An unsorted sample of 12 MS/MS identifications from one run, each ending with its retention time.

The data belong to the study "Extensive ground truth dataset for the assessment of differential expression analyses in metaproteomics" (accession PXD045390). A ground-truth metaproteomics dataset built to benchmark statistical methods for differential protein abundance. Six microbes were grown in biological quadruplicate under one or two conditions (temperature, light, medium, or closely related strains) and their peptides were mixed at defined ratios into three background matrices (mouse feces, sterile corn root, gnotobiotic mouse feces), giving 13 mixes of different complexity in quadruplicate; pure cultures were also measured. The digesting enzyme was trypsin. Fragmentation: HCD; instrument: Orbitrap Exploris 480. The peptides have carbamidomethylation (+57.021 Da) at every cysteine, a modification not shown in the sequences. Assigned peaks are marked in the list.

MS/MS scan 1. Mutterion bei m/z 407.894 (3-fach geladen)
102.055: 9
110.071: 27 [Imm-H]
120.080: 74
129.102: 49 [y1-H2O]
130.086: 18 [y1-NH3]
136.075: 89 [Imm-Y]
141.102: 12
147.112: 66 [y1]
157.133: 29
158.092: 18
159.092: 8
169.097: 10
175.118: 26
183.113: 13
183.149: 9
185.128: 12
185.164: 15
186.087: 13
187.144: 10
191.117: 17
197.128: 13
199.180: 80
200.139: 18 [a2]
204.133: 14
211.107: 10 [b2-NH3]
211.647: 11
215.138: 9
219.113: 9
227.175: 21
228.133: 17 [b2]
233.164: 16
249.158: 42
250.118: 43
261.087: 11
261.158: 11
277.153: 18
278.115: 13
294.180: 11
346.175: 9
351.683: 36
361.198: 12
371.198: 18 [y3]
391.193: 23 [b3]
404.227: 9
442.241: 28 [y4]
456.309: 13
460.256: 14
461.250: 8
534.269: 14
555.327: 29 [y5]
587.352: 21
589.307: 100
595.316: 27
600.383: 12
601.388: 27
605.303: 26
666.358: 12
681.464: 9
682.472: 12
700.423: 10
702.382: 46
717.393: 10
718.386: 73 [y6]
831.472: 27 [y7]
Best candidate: INYLYLAHSK (firm, 99%)
Eluted at 63.6 min

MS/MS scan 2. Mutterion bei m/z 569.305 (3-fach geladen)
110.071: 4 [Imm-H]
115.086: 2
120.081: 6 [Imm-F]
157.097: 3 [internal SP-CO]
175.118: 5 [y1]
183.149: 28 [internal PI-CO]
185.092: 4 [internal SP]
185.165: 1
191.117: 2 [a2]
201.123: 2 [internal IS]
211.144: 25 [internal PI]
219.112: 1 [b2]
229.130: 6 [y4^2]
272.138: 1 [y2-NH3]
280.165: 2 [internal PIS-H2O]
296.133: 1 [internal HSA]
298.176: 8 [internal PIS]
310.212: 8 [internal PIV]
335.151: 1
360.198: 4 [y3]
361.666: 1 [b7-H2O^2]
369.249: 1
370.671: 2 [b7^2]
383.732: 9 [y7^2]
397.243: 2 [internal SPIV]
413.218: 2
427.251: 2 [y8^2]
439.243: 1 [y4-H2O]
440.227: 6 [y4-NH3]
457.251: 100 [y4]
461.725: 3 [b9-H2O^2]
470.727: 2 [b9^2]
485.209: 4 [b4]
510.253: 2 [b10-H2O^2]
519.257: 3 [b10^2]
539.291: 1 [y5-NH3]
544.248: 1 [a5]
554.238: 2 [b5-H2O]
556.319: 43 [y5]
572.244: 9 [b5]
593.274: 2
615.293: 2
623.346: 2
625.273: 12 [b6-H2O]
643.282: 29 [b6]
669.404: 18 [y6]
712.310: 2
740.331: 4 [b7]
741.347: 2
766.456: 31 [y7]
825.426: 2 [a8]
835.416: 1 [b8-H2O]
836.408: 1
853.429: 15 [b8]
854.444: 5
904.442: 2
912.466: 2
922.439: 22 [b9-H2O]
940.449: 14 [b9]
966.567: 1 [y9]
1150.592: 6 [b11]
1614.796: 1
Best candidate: AFEHSAPISPIVPANR (firm, 99%)
Eluted at 71.0 min

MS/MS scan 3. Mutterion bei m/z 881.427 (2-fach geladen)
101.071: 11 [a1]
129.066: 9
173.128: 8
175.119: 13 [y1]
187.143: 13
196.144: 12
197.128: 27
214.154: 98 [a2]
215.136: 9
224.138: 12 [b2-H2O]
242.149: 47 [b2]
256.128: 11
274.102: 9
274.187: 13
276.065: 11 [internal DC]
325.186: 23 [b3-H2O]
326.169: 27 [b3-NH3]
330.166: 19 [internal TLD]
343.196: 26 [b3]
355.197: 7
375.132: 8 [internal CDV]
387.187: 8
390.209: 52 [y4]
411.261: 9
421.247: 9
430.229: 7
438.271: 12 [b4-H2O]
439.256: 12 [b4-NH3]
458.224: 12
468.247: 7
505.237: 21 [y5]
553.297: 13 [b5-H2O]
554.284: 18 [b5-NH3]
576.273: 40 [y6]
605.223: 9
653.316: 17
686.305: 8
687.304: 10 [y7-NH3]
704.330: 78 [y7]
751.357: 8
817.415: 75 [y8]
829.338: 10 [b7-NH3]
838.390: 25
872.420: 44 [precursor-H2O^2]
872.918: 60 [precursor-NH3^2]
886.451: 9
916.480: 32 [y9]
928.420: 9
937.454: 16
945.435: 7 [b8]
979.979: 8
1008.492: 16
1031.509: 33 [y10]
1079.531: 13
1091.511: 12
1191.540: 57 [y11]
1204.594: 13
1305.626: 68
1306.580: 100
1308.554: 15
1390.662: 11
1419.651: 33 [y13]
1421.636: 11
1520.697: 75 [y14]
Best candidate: QITLDCDVIQADGGTR (firm, 99%)
Further peaks fit a co-eluting peptide: ATTVGEINEAVM(+15.99)AAANGK/2 at m/z 881.93, with 430.23: b5, 1091.51: y11, 1204.59: y12, 1390.66: y14
Eluted at 84.9 min

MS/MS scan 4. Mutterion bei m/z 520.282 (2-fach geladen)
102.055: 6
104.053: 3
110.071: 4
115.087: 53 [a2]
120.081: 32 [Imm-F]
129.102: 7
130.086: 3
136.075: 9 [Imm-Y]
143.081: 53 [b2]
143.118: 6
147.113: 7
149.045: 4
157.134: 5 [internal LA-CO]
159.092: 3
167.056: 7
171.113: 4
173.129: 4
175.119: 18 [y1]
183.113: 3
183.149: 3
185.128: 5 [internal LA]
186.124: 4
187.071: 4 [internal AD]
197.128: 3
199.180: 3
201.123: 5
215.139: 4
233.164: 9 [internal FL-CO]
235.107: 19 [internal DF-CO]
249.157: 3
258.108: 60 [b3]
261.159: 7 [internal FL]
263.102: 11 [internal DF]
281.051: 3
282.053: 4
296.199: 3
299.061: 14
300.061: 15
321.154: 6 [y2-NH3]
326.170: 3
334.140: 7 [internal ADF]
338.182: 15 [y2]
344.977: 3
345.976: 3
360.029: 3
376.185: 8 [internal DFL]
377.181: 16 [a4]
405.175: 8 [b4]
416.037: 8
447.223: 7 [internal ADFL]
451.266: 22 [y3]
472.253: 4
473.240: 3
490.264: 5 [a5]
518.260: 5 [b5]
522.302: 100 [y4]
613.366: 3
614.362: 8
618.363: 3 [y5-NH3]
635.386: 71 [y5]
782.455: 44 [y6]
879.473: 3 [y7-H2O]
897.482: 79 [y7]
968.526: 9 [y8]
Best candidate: AADFLAIYR (firm, 99%)
Eluted at 91.9 min

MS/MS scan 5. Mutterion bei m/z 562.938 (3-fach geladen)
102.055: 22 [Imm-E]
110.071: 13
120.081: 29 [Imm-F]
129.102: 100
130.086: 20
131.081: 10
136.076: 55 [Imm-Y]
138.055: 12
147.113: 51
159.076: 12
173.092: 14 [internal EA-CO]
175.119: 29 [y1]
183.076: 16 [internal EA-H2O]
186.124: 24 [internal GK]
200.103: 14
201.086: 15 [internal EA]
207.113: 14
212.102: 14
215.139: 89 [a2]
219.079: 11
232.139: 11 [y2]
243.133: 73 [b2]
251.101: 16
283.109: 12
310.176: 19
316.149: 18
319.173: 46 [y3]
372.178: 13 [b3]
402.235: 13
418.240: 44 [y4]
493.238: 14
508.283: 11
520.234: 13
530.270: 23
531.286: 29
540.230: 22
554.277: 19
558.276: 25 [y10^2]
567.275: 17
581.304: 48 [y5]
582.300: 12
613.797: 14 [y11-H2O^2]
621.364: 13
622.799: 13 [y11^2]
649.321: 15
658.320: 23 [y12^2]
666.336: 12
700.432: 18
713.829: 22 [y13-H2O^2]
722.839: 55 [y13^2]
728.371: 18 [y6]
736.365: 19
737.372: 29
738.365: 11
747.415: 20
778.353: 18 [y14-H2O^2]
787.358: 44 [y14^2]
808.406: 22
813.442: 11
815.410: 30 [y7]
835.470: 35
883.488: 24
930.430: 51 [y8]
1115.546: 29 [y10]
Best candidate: IEEAEGKDSFYVSGR (firm, 99%)
Eluted at 54.4 min

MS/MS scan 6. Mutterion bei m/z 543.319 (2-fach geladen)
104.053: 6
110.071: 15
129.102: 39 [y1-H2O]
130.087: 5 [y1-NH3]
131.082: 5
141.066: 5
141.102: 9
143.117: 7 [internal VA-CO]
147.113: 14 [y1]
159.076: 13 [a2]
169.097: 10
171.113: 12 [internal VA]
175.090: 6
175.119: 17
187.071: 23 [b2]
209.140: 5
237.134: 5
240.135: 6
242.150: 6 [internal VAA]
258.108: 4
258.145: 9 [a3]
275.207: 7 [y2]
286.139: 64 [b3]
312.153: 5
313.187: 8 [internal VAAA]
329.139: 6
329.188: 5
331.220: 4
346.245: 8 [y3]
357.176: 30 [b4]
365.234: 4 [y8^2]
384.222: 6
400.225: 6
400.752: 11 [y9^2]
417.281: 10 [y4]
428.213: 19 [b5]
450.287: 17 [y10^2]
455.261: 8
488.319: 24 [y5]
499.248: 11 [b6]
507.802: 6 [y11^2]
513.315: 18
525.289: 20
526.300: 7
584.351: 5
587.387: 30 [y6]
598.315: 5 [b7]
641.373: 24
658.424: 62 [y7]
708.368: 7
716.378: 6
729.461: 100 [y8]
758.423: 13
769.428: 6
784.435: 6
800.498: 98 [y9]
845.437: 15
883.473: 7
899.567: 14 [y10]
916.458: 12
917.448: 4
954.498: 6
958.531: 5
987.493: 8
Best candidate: ADVAAAVAAAKK (firm, 99%)
Further peaks fit a co-eluting peptide: MANQGAPQLR/2 at m/z 543.28, with 175.12: y1, 513.32: y4, 584.35: y5, 641.37: y6, 769.43: y7, 883.47: y8
Eluted at 44.1 min

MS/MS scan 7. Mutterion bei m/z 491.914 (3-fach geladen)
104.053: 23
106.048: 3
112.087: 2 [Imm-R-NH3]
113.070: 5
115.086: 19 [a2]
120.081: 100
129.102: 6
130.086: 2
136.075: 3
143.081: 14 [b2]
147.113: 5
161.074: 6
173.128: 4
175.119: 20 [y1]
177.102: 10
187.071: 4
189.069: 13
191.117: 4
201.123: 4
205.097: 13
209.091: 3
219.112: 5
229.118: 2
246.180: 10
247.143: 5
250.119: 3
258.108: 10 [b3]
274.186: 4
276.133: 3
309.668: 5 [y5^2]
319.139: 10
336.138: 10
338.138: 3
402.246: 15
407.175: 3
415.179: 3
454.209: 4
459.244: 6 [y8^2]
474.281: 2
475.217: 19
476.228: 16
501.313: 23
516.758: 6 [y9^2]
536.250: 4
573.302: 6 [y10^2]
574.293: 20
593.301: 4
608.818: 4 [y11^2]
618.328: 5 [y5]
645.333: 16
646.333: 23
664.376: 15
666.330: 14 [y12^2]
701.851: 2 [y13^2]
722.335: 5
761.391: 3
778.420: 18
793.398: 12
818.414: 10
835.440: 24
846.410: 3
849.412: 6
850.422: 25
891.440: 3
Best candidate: AADALDIADGETRR (firm, 99%)
Further peaks fit a co-eluting peptide: FGNYVQVR/2 at m/z 491.76, with 205.10: b2, 274.19: y2, 319.14: b3, 402.25: y3, 501.31: y4, 664.38: y5, 778.42: y6, 835.44: y7
Eluted at 57.0 min

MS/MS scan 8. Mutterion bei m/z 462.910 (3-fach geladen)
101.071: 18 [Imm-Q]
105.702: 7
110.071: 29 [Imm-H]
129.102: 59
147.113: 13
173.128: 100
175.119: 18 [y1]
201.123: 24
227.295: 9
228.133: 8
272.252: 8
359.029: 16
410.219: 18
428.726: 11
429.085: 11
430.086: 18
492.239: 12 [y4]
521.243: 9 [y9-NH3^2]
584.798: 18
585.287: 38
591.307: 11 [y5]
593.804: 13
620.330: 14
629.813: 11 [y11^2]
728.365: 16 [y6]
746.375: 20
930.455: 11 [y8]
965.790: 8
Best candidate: KTVQAMHVDTTR (firm, 99%)
Eluted at 35.8 min

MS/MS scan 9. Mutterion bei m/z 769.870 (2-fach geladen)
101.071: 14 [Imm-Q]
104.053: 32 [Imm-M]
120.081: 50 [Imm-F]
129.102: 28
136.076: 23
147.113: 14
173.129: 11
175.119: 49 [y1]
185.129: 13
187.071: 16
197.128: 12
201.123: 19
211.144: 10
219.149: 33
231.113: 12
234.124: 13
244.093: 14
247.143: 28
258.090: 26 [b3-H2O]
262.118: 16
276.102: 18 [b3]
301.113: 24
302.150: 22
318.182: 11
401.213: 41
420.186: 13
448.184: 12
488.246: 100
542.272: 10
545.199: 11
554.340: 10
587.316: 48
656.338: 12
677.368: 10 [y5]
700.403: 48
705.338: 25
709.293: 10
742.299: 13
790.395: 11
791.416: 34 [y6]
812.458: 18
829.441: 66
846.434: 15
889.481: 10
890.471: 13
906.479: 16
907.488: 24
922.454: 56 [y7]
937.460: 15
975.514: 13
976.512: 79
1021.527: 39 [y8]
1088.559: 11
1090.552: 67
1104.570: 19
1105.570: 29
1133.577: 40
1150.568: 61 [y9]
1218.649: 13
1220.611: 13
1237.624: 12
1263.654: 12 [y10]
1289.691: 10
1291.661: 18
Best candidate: GSMIEVMNQNFIR (good, 90%)
Further peaks fit a co-eluting peptide: ADNFNFELVSPER/2 at m/z 769.36, with 187.07: b2, 301.11: b3, 401.21: y3, 448.18: b4, 488.25: y4, 587.32: y5, 700.40: y6, 709.29: b6, 829.44: y7, 976.51: y8, 1090.55: y9, 1237.62: y10
Eluted at 100.6 min

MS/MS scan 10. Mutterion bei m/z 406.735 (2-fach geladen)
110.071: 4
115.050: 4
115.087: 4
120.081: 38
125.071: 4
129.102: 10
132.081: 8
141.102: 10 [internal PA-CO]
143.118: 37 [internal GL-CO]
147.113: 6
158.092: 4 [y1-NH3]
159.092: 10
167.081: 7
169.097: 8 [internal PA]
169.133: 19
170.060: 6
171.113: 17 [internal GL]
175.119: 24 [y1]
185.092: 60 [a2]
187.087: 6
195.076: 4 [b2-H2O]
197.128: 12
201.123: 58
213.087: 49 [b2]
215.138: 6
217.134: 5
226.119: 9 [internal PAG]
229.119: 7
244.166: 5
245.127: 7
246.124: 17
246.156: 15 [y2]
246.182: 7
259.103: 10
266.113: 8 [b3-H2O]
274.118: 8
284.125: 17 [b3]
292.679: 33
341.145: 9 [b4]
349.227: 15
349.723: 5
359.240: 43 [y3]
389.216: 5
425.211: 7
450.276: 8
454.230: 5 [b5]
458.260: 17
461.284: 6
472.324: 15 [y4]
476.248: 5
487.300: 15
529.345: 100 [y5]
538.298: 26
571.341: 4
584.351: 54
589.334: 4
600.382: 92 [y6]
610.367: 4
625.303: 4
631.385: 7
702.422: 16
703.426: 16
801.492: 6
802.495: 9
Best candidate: DPAGLLAR (firm, 99%)
Eluted at 66.0 min

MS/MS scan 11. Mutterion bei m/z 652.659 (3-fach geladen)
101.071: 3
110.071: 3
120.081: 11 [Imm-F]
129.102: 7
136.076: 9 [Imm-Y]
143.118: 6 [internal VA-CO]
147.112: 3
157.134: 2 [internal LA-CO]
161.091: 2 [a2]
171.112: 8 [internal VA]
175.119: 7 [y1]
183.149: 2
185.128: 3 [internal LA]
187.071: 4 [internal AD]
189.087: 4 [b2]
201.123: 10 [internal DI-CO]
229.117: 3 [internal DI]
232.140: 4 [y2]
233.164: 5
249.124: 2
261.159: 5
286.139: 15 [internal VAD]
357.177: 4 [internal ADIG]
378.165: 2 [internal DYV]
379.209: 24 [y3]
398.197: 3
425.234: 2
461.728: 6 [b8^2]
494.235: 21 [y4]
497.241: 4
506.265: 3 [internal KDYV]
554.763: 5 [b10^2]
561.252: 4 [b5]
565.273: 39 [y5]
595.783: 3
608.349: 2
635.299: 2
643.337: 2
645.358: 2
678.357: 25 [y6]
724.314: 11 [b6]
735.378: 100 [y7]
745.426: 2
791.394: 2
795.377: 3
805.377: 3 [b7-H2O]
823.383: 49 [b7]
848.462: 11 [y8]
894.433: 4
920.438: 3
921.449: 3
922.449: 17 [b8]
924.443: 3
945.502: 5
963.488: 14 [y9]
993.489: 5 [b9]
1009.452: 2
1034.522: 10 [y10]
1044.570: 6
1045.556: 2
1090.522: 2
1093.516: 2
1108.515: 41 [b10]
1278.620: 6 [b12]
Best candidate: STEKDYVVADIGLADFGR (firm, 99%)
Eluted at 101.2 min

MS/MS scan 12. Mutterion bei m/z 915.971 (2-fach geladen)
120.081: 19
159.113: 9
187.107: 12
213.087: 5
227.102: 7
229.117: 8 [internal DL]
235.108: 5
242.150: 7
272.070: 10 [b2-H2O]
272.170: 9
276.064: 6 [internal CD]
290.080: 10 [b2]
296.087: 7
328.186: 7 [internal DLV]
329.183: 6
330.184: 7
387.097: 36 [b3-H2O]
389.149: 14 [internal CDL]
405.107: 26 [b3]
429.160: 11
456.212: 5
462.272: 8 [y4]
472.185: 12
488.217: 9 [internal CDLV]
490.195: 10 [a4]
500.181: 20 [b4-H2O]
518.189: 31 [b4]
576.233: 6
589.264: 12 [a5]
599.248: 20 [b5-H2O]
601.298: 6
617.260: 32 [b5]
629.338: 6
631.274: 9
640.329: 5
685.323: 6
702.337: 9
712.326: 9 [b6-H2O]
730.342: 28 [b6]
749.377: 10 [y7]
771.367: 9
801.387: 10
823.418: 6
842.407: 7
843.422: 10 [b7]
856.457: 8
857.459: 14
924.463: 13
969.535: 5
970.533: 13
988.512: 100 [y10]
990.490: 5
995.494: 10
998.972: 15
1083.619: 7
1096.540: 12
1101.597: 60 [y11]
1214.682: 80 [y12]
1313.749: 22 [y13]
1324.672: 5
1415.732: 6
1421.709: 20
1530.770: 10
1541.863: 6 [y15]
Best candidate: ECDLVLIAPATADLMAK (firm, 99%)
Eluted at 119.9 min